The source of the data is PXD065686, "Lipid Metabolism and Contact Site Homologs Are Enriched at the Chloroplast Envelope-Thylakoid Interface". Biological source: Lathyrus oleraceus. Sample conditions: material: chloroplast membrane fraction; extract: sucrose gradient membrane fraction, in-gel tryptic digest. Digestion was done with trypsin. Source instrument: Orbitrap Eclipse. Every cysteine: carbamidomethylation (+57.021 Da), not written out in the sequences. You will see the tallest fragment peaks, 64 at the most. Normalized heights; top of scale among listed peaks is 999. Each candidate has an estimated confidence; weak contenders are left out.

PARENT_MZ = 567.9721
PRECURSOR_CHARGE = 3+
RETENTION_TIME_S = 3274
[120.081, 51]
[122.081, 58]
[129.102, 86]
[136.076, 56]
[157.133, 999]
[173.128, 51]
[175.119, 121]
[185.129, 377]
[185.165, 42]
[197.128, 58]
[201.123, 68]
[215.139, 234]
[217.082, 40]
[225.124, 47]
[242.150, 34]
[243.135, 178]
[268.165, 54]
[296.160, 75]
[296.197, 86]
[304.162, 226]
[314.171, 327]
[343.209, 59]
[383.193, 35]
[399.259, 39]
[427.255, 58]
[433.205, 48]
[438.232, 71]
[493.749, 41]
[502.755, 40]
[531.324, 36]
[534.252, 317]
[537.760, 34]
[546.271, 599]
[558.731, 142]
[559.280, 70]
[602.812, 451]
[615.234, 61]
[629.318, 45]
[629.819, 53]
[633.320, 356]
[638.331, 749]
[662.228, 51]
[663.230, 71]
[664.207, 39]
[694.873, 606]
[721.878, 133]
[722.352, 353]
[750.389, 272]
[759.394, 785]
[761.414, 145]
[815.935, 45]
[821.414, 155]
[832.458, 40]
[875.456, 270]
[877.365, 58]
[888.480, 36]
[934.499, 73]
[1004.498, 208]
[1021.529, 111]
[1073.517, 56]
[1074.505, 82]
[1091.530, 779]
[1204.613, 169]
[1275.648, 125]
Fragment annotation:
ion	m/z
y1 +R	175.12
y2 +E	304.16
y3 +E	433.21
y4 +T	534.25
y5 +V	633.32
y6 +K	761.41
y7 +N	875.46
y7^2	438.23
y8 +E	1004.50
y8^2	502.76
y9 +S	1091.53
y9^2	546.27
y10 +I	1204.61
y10^2	602.81
y11 +A	1275.65
y11^2	638.33
y12^2 +L	694.87
y13^2 +E	759.39
y14^2 +L	815.94
b2 +AL	185.13
b3 +E	314.17
b4 +L	427.26
y8-H2O^2	493.75
y9-H2O	1073.52
y9-NH3	1074.51
y9-NH3^2	537.76
y11-NH3^2	629.82
y13-H2O^2	750.39
b3-H2O	296.16
a2	157.13
a4	399.26
IS-CO internal	173.13
IS internal	201.12
LE-CO internal	215.14
SE internal	217.08
LE-H2O internal	225.12
LE internal	243.14
Interpretation: ALELAISENKVTEER
Chance of being right: 0.99
Next best: none
Molecular formula: C72H124N20O27 | Calculated mass: 1700.8945 Da | Error: -0.0 ppm | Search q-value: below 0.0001 | Protein match: Chloroplast lumen common family protein (KIW84_052083, A0A9D4WP59) | Residues: 233-247 | Organism: Pisum sativum | Order not fixed by the main ion series: none